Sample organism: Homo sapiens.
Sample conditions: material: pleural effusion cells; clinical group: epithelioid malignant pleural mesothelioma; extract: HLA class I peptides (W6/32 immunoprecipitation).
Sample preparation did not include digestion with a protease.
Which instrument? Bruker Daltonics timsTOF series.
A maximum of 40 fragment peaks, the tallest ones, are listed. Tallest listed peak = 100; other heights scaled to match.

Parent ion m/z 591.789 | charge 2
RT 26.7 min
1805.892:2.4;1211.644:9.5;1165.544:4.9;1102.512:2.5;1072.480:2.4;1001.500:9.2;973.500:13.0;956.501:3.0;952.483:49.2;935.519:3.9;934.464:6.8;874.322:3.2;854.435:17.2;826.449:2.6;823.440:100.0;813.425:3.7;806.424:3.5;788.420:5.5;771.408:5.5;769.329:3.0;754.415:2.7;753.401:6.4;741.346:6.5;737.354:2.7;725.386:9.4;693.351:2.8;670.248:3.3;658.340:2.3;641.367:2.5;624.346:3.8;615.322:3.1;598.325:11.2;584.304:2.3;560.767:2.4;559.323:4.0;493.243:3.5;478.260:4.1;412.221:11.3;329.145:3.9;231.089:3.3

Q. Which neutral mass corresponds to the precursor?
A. Using (m/z − 1.00728) × 2, the mass is 1181.563 Da.

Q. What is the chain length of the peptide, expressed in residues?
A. Its length is 9 residues.

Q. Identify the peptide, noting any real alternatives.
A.
* TEEPQRLFY (prob. 0.99)

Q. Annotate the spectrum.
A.
- b2, 231.089
- y2, 329.145
- y6++, 412.221
- y4, 598.325
- b6, 741.346
- y6-NH3, 806.424
- y6, 823.440
- b7, 854.435
- y7-H2O, 934.464
- y7, 952.483
- a8, 973.500
- b8, 1001.500

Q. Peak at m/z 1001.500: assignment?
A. m/z 1001.500 = b8; the first 8 residues (TEEPQRLF), charge 1+.

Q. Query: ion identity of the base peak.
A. Ion: y6. m/z: 823.440. Corresponds to the last 6 residues (PQRLFY), charge 1+.

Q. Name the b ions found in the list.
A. b2, b6, b7 and b8.